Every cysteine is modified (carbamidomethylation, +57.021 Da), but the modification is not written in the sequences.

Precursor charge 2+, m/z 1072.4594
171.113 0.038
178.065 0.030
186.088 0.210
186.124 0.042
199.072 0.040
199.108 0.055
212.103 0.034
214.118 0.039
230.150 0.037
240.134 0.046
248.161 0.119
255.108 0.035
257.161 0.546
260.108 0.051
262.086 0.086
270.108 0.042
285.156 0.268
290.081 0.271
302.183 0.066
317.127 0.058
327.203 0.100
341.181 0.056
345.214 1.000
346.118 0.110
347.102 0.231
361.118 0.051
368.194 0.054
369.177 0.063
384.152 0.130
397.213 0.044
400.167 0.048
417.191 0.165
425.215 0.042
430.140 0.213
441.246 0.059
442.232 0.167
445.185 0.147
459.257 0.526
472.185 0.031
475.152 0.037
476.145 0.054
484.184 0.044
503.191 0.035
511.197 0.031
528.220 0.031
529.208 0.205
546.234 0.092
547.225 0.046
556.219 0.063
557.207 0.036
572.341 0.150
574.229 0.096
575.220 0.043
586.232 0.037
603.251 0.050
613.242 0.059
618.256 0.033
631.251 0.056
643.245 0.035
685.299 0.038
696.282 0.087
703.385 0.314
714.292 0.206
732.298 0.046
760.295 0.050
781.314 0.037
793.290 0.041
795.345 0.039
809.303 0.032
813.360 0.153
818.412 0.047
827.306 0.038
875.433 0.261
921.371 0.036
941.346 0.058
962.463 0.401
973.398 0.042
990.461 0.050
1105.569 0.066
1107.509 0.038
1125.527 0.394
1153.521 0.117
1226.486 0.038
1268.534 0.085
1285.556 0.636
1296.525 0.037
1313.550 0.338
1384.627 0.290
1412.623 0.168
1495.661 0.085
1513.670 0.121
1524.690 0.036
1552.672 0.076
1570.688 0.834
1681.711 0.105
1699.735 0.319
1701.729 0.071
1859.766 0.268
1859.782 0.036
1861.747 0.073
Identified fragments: 171.113 = PT-CO internal; 186.088 = b3; 199.108 = PT internal; 212.103 = NP internal; 214.118 = GGV internal; 230.150 = y2-H2O; 248.161 = y2; 257.161 = a4; 260.108 = VC internal; 262.086 = CE-CO internal; 285.156 = b4; 290.081 = CE internal; 317.127 = GVC internal; 327.203 = y3-H2O; 345.214 = y3; 347.102 = CEG internal; 417.191 = a5; 441.246 = y4-H2O; 442.232 = y4-NH3; 445.185 = b5; 459.257 = y4; 546.234 = a6; 556.219 = b6-H2O; 572.341 = y5; 574.229 = b6; 613.242 = b7-H2O; 631.251 = b7; 703.385 = y6; 714.292 = b8-H2O; 732.298 = b8; 813.360 = b9-H2O; 818.412 = y7; 875.433 = y8; 990.461 = y9; 1153.521 = y10; 1296.525 = y11-NH3; 1313.550 = y11; 1412.623 = y12; 1495.661 = y13-H2O; 1513.670 = y13; 1552.672 = y14-H2O; 1570.688 = y14; 1681.711 = y15-H2O; 1699.735 = y15; 1859.766 = y16
Shortlist:
* AGGVCEGTVCYS[Formyl]GDMLNPTK | uncertain
* AGGVCEGT[Formyl]VCYSGDMLNPTK | outside chance
The peaks do not settle the modification site.
Neutral mass: 2142.904 Da

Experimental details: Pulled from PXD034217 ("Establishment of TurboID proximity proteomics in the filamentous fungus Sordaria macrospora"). The sample material stems from Sordaria macrospora. Conditions of this sample: material: mycelium; medium: Sordaria Westergaard's medium with 50 nM biotin and 40 mg/L arginine; time: 4 days growth; treatment: biotin boost 10 µM, 30 min; extract: biotin affinity purification (Strep-Tactin). Proteins were digested with trypsin. Measurements were performed with Q Exactive HF as the instrument. Charge deconvolution was applied to those fragments whose charge was readable.